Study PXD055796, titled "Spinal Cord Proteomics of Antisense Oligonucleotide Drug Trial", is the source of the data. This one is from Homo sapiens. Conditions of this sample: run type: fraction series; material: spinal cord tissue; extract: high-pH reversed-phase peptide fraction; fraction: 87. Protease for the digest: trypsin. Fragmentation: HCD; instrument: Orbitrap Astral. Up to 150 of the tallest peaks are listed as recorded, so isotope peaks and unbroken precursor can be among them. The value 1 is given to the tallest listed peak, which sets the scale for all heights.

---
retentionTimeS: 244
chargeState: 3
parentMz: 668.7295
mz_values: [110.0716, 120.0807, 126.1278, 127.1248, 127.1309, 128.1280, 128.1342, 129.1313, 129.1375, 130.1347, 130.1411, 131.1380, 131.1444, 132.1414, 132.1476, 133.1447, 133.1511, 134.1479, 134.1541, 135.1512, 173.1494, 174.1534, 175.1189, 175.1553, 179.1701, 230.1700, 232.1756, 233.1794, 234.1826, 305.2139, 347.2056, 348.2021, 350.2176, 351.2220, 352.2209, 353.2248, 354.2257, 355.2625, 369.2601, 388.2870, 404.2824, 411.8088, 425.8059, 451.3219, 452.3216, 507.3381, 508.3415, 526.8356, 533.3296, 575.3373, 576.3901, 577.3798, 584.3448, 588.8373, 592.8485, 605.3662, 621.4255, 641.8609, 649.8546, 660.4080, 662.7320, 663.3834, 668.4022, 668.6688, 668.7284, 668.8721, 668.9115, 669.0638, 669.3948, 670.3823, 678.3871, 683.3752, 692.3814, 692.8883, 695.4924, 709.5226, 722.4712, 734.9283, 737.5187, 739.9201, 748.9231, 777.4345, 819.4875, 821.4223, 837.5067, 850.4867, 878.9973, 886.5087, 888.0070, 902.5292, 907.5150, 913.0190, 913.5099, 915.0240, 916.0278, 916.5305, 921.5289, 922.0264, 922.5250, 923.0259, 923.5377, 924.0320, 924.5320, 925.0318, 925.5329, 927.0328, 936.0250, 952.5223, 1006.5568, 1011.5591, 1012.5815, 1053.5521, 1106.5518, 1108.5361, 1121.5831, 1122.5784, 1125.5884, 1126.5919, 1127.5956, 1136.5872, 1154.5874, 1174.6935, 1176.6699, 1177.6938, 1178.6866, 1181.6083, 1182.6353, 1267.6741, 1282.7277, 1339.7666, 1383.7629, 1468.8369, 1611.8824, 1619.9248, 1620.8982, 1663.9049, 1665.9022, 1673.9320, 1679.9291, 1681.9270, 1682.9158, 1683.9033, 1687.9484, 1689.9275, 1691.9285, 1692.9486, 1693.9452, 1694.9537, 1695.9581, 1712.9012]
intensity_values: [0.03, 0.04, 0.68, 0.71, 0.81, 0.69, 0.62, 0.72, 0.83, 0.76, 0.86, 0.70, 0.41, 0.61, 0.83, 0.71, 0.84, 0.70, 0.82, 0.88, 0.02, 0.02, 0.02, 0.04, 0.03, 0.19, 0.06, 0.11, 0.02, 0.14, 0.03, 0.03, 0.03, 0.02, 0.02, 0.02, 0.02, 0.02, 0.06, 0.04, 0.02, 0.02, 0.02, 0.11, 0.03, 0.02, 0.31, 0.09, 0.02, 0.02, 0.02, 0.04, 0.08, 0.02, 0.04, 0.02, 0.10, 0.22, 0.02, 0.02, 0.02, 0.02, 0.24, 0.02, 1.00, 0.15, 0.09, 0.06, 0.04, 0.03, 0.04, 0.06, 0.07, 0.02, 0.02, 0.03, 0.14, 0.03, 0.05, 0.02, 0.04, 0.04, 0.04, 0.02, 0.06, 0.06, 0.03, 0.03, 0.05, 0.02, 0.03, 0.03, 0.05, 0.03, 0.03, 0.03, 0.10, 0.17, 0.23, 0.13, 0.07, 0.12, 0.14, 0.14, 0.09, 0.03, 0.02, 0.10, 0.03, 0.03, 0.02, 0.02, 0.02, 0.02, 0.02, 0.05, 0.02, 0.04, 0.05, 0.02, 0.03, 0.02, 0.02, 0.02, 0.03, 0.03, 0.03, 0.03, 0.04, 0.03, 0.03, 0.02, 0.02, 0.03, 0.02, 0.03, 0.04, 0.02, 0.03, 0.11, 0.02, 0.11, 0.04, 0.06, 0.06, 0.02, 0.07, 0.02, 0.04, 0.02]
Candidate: (tmtpro)-K(tmtpro)LSDDN(deam)TIGK(tmtpro) (99%)
Precursor mass error: -2.7 ppm
Intensity explained: 78%
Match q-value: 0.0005
Residues the ladder does not order: S3-D4
Marked peaks:
* 451.3219 = y1
* 508.3415 = y2
* 621.4255 = y3
* 722.4712 = y4
* 837.5067 = y5
* 952.5223 = y6
* 1154.5874 = y8
* 1267.6741 = y9
* 737.5187 = b1
* 369.2601 = b1++
* 425.8059 = b2++
* 526.8356 = b4++
* 584.3448 = b5++
* 1282.7277 = b6
* 641.8609 = b6++
* 1383.7629 = b7
* 692.3814 = b7++
* 748.9231 = b8++
* 777.4345 = b9++
* 819.4875 = y5-H2O
* 1136.5872 = y8-H2O
* 575.3373 = b5-H2O++
* 683.3752 = b7-H2O++
* 739.9201 = b8-H2O++
* 709.5226 = a1
* 662.7320 = precursor-H2O+++
* 668.7284 = precursor+++
* 305.2139 = tag ion
* 126.1278 = reporter
* 127.1248 = reporter
* 127.1309 = reporter
* 128.1280 = reporter
* 128.1342 = reporter
* 129.1313 = reporter
* 129.1375 = reporter
* 130.1347 = reporter
* 130.1411 = reporter
* 131.1380 = reporter
* 131.1444 = reporter
* 132.1414 = reporter
* 132.1476 = reporter
* 133.1447 = reporter
* 133.1511 = reporter
* 134.1479 = reporter
* 134.1541 = reporter
* 135.1512 = reporter
* 452.3216 = y1 isotope
* 669.0638 = precursor+++ isotope
* 669.3948 = precursor+++ 2nd isotope
* 692.8883 = b7++ isotope